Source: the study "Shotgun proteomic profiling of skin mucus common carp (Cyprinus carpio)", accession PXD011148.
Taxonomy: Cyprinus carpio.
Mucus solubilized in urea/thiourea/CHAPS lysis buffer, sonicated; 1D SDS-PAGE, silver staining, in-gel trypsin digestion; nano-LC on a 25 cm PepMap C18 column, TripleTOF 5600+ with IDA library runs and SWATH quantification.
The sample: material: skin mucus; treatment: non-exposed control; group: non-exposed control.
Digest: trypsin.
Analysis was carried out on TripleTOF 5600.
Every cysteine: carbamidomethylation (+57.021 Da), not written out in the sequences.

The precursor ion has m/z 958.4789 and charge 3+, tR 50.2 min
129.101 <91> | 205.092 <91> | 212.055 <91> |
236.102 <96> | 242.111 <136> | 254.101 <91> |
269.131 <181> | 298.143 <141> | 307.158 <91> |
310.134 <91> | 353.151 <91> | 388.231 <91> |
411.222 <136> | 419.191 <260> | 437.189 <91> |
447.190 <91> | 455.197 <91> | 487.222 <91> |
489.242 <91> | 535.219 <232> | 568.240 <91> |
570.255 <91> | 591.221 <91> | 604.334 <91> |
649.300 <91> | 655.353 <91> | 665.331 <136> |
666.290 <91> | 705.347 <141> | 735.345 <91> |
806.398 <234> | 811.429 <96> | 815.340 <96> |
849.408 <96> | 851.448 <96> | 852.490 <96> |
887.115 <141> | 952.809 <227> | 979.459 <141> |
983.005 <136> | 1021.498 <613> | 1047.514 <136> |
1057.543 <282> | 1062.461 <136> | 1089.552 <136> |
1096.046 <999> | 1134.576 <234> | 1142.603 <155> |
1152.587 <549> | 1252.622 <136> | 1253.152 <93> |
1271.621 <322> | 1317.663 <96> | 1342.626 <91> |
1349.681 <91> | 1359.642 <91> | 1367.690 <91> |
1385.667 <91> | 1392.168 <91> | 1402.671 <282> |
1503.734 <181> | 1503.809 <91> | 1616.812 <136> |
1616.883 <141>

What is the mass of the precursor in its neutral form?
Neutral mass: 2872.415 Da; formula: (m/z − 1.00728) × 3.

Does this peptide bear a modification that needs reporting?
None.

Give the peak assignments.
y3 +NVR = 388.23 | y6 +TSE = 705.35 | y7 +T = 806.40 | y9 +SQ = 1021.50 | y10 +I = 1134.58 | y11 +H = 1271.62 | y12 +M = 1402.67 | y13 +T = 1503.73 | y14 +L = 1616.81 | y17++ +GYK = 983.01 | y18++ +E = 1047.51 | y19++ +P = 1096.05 | y20++ +L = 1152.59 | y22++ +AE = 1252.62 | b6 = 570.26 | y12-NH3 = 1385.67 | b4-NH3 = 353.15 | b7-H2O = 665.33 | precursor-NH3+++ = 952.81 | internal-PAE = 298.14 | internal-PAEL = 411.22 | internal-PEGY = 447.19

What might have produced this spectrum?
TNGPAELPEGYKLTMHISQTTSENVR - 0.99

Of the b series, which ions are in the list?
b6.